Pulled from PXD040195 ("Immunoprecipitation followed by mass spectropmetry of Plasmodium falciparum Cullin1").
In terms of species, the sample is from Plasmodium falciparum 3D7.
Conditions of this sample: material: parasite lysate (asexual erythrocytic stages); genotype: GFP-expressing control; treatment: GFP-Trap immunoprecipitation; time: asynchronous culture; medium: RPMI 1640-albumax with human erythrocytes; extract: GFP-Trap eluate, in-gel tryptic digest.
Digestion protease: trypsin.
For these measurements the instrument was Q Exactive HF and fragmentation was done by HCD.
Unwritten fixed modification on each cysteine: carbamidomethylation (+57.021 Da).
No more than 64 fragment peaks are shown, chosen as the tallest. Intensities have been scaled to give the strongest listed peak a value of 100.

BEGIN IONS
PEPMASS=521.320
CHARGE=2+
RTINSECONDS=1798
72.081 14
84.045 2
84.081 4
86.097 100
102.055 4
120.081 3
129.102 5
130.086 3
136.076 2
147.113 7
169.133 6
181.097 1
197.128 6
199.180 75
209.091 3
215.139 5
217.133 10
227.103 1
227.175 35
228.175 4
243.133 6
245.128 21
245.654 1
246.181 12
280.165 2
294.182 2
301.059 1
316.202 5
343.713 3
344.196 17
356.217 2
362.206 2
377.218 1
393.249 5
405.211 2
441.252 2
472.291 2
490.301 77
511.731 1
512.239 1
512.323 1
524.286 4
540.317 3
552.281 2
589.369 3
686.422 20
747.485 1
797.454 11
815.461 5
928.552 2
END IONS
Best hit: LLEPVPFVK [very high, 99%]
Modified residues: none
Formula: C52H84N10O12
Calculated mass: 1040.6270 Da
Source protein: 40S ribosomal protein S19 (PF3D7_0422400, Q8IFP2)
Protein positions: 16-24
Protein's organism: Plasmodium falciparum
Residues whose order the peaks leave open: none
Peak identities:
ion	m/z
y1	147.113
y2	246.181
y3	393.249
y4	490.301
y4²⁺	245.654
y5	589.369
y6	686.422
y6²⁺	343.713
y7	815.461
y8	928.552
b2	227.175
b3	356.217
y1-H2O	129.102
y1-NH3	130.086
y4-H2O	472.291
y7-H2O	797.454
a2	199.180
internal PV-CO	169.133
internal PV	197.128
internal EP-H2O	209.091
internal LE-CO	215.139
internal PF-CO	217.133
internal EP	227.103
internal LE	243.133
internal PF	245.128
internal PVP	294.182
internal VPF	344.196
internal PVPF	441.252
internal PVPFV	540.317
imm. V	72.081
imm. E-H2O	84.045
imm. K-NH3	84.081
imm. L/I	86.097
imm. E	102.055
imm. F	120.081